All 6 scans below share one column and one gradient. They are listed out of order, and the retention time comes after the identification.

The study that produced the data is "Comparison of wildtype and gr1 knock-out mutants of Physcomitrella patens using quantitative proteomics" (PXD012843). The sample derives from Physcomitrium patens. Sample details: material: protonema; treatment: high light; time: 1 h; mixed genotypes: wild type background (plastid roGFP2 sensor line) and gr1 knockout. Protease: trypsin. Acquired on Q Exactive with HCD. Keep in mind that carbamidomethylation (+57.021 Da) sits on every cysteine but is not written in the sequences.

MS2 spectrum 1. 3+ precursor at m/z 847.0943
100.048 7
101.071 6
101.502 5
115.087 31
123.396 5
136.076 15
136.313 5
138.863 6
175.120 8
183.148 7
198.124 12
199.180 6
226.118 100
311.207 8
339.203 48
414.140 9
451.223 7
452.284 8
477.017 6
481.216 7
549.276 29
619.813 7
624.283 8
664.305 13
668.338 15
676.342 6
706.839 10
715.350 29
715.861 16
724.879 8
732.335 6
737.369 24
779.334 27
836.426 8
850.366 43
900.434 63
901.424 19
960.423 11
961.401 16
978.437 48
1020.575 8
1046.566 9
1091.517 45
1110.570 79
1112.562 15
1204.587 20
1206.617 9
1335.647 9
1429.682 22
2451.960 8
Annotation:
175.120	y_1
549.276	y_4
664.305	y_5
779.334	y_6
850.366	y_7
978.437	y_8
1091.517	y_9
1204.587	y_10
1429.682	y_12
715.350	y_12^2
414.140	b_3
624.283	b_5
737.369	b_6
900.434	b_7
1110.570	b_9
668.338	b_11^2
724.879	b_12^2
960.423	y_8-18
961.401	y_8-17
706.839	y_12-17^2
836.426	b_7-64
1046.566	b_9-64
198.124	int(PQ-28)
226.118	int(PQ)
339.203	int(LPQ)
452.284	int(LPQL)
101.071	imm Q
136.076	imm Y
Rank 1: M(ox)EHPLLYPLPQLLQADDTSWR
Match confidence: 98%
RT: 172.6 min

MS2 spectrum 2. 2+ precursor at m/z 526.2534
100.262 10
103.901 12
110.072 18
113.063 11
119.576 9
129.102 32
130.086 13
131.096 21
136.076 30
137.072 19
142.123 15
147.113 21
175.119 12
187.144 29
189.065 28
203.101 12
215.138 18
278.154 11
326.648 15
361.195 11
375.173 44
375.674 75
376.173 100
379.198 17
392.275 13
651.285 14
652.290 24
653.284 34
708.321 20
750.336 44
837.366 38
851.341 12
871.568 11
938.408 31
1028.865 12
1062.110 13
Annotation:
147.113	y_1
278.154	y_2
379.198	y_3
708.321	y_6
837.366	y_7
938.408	y_8
215.138	b_2
129.102	y_1-18
130.086	y_1-17
361.195	y_3-18
187.144	a_2
Rank 1: ITEEEATMK
Match confidence: 99%
RT: 48.7 min

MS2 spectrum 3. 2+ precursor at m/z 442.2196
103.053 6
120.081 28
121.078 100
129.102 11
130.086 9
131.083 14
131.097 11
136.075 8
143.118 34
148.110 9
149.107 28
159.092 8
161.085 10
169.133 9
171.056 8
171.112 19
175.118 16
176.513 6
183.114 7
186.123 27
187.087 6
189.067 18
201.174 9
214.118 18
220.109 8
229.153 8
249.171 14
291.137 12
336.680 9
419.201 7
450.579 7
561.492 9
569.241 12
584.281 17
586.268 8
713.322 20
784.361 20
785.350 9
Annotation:
175.118	y_1
584.281	y_4
713.322	y_5
784.361	y_6
171.112	b_2
419.201	y_3-18
143.118	a_2
120.081	imm F
Rank 1: VAEFFDR
Match confidence: 95%
RT: 95.8 min

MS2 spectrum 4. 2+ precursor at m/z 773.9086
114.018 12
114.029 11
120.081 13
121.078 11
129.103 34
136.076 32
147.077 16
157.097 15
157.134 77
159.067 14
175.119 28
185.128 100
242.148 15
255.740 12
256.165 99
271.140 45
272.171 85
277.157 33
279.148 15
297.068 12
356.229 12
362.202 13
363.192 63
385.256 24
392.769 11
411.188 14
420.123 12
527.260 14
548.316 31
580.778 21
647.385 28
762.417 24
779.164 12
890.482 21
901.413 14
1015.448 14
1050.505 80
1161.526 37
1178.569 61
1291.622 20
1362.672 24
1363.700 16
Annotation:
175.119	y_1
272.171	y_2
385.256	y_3
548.316	y_4
647.385	y_5
762.417	y_6
890.482	y_7
1050.505	y_8
1178.569	y_9
1291.622	y_10
1362.672	y_11
185.128	b_2
256.165	b_3
1161.526	y_9-17
580.778	y_9-18^2
157.134	a_2
242.148	int(LQ)
136.076	imm Y
Rank 1: AIALQCQDVYIPR
Match confidence: 99%
RT: 134.5 min

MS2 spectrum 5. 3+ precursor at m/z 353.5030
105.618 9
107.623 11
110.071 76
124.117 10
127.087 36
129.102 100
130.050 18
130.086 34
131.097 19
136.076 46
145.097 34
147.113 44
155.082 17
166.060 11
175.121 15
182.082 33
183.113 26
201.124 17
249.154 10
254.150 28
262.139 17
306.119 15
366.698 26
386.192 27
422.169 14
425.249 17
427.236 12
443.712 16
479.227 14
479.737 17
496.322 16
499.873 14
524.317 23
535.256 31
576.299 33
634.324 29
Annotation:
147.113	y_1
262.139	y_2
422.169	y_3
535.256	y_4
634.324	y_5
386.192	y_6^2
443.712	y_7^2
479.227	y_8^2
129.102	y_1-18
130.086	y_1-17
155.082	b_2-18
145.097	a_2
110.071	imm H
Rank 1: TADHVLCDK
Match confidence: 99%
RT: 31.7 min

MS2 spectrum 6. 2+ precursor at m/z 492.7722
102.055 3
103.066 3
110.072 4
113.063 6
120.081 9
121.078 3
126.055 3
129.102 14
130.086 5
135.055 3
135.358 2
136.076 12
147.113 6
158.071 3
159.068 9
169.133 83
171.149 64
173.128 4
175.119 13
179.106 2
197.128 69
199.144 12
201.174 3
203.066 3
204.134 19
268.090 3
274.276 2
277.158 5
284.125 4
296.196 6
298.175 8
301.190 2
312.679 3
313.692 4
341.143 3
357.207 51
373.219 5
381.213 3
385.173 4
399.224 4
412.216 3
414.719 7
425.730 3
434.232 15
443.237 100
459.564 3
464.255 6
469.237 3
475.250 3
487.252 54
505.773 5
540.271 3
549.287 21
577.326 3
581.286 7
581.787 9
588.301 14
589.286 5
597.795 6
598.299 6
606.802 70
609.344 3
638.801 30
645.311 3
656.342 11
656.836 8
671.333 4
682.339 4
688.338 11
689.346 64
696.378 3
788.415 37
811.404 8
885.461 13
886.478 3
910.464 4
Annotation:
147.113	y_1
204.134	y_2
487.252	y_5
588.301	y_6
689.346	y_7
788.415	y_8
885.461	y_9
443.237	y_9^2
197.128	b_2
296.196	b_3
129.102	y_1-18
130.086	y_1-17
469.237	y_5-18
671.333	y_7-18
434.232	y_9-18^2
169.133	a_2
284.125	int(PGE)
298.175	int(PVT)
341.143	int(PGEG)
385.173	int(TPGE)
399.224	int(PVTT)
102.055	imm E
Rank 1: VPVTTPGEGK
Match confidence: 99%
RT: 48.3 min